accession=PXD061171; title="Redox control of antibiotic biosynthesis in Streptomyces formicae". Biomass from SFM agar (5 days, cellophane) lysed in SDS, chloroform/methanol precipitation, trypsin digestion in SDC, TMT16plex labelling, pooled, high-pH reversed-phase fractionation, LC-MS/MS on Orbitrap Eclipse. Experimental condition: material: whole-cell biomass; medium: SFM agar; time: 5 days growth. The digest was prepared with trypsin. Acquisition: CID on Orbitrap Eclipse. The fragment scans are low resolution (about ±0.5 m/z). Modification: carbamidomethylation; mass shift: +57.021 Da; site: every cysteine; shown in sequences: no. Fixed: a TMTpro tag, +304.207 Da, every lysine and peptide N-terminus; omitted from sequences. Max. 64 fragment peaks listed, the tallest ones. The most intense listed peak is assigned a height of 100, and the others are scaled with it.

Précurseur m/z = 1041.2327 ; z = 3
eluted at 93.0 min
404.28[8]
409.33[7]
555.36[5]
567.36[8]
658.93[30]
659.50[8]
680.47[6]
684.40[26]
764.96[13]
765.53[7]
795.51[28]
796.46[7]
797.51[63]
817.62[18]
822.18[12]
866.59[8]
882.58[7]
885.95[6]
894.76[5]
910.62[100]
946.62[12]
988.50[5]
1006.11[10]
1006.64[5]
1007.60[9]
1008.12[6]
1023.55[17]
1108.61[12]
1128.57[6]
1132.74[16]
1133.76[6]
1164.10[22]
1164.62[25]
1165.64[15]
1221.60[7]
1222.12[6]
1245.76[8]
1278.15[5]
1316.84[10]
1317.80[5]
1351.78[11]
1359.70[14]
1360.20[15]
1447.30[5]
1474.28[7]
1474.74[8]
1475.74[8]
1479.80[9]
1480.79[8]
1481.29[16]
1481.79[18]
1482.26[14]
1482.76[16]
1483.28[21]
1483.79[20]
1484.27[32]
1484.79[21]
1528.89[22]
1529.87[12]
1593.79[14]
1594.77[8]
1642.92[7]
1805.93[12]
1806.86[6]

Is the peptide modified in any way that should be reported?
None.

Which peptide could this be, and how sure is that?
  VYLDAGNAGWQNPDALWEPLKR | confident, 99%

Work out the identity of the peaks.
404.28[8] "b1"
409.33[7] "y4^2"
555.36[5] "unknown"
567.36[8] "b2"
658.93[30] "y8^2"
659.50[8] "unknown"
680.47[6] "b3"
684.40[26] "unknown"
764.96[13] "y10^2"
765.53[7] "unknown"
795.51[28] "b4"
796.46[7] "b4+i"
797.51[63] "b12^2"
817.62[18] "y4"
822.18[12] "y11^2"
866.59[8] "b5"
882.58[7] "unknown"
885.95[6] "y12^2"
894.76[5] "unknown"
910.62[100] "unknown"
946.62[12] "y5"
988.50[5] "unknown"
1006.11[10] "unknown"
1006.64[5] "unknown"
1007.60[9] "y14^2"
1008.12[6] "unknown"
1023.55[17] "unknown"
1108.61[12] "b8"
1128.57[6] "y17^2"
1132.74[16] "y6"
1133.76[6] "y6+i"
1164.10[22] "y18^2"
1164.62[25] "unknown"
1165.64[15] "unknown"
1221.60[7] "y19^2"
1222.12[6] "unknown"
1245.76[8] "y7"
1278.15[5] "y20^2"
1316.84[10] "y8"
1317.80[5] "y8+i"
1351.78[11] "b10"
1359.70[14] "unknown"
1360.20[15] "y21^2"
1447.30[5] "unknown"
1474.28[7] "unknown"
1474.74[8] "b21^2"
1475.74[8] "unknown"
1479.80[9] "b11"
1480.79[8] "b11+i"
1481.29[16] "unknown"
1481.79[18] "unknown"
1482.26[14] "unknown"
1482.76[16] "unknown"
1483.28[21] "unknown"
1483.79[20] "unknown"
1484.27[32] "unknown"
1484.79[21] "unknown"
1528.89[22] "y10"
1529.87[12] "y10+i"
1593.79[14] "b12"
1594.77[8] "b12+i"
1642.92[7] "y11"
1805.93[12] "b14"
1806.86[6] "b14+i"